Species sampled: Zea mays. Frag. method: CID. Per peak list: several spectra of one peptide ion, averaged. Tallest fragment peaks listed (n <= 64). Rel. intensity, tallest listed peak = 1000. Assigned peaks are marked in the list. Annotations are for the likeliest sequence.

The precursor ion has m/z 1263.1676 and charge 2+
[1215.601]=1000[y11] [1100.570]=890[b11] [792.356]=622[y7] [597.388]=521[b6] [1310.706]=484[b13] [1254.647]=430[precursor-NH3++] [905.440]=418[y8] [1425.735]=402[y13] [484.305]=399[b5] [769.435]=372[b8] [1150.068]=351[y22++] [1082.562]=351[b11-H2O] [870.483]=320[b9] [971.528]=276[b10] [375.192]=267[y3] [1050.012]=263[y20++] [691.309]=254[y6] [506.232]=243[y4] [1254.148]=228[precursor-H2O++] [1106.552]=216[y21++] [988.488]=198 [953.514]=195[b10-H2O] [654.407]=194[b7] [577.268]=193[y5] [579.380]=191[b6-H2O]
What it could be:
* IISLGIGDTTEPIPNVITNAMAER 99%
Elemental formula: C109H185N29O37S
Bonds covered: 17 of 23